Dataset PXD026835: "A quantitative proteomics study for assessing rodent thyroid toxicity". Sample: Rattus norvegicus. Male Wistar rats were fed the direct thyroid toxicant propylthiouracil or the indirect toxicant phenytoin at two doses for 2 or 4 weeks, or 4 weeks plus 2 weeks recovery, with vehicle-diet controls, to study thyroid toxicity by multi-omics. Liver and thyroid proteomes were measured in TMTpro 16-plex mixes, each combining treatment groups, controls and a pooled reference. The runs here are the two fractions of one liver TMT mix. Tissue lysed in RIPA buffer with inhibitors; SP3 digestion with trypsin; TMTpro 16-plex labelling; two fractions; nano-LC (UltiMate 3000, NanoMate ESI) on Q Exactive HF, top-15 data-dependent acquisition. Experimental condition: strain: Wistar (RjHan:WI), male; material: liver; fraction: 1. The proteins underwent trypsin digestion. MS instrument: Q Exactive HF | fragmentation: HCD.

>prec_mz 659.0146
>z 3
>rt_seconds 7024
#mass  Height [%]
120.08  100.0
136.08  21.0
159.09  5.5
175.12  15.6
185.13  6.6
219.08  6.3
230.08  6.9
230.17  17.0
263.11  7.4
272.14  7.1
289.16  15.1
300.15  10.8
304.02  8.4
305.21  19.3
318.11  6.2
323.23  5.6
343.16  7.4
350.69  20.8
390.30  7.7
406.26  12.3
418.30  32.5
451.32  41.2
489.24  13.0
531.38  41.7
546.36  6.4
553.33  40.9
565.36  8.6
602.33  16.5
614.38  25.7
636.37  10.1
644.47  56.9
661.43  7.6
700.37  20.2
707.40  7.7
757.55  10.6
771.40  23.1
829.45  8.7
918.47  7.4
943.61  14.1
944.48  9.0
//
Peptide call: [+304.2071]-TFM[+15.9949]AFLDNLLAENR
Probability correct: 99%
Elemental formula: C82[13C]7H140N20[15N]2O26S; Observed mass: 1974.022 Da; Order not fixed by the main ion series: N8-L9, A11-E12
Assignments: {"imm. F": 120.08, "y1": 175.12, "LA internal": 185.13, "M[+15.9949]A internal": 219.08, "DN internal": 230.08, "y2-17": 272.14, "y2": 289.16, "whole tag": 305.21, "LDN internal": 343.16, "b1": 406.26, "y4": 489.24, "b2": 553.33, "y5": 602.33, "b3-64": 636.37, "b3": 700.37, "b4-64": 707.40, "b4": 771.40, "y7": 829.45, "b5": 918.47, "y8": 944.48}